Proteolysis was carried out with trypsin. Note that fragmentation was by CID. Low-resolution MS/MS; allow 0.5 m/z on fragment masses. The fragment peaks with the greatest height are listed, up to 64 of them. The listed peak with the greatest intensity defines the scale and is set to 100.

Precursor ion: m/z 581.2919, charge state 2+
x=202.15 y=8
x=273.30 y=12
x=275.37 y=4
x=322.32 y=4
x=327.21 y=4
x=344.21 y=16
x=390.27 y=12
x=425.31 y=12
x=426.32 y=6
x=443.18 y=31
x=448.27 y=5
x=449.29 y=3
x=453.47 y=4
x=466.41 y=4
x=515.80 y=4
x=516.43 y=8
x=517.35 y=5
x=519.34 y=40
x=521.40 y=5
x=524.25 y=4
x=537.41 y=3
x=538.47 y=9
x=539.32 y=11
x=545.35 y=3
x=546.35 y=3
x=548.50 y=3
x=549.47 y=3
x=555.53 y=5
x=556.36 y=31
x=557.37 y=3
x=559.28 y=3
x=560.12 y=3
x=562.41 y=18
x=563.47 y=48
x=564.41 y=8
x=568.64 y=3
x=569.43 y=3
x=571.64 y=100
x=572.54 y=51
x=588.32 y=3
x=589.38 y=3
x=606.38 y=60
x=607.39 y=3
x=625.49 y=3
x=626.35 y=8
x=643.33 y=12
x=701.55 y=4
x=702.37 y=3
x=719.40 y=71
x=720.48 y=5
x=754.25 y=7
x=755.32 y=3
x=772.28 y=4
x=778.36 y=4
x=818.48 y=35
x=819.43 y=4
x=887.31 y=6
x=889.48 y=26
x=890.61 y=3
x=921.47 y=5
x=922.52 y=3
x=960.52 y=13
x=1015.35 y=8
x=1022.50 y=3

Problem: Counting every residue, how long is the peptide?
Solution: 11 residues long.

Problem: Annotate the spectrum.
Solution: 275.37 (y2), 390.27 (y3), 519.34 (y4), 606.38 (y5), 719.40 (y6), 818.48 (y7), 889.48 (y8), 960.52 (y9), 202.15 (b2), 273.30 (b3), 344.21 (b4), 443.18 (b5), 556.36 (b6), 643.33 (b7), 588.32 (y5-H2O), 327.21 (b4-NH3), 425.31 (b5-H2O), 538.47 (b6-H2O), 539.32 (b6-NH3), 626.35 (b7-NH3), 557.37 (b6 M+1), 607.39 (y5 M+1), 720.48 (y6 M+1), 819.43 (y7 M+1), 890.61 (y8 M+1)

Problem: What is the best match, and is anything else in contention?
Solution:
1) NSAAVLSEDQK (confidence 99%)

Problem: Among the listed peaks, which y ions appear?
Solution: y2, y3, y4, y5, y6, y7, y8 and y9.

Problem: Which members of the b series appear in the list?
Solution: b2, b3, b4, b5, b6 and b7.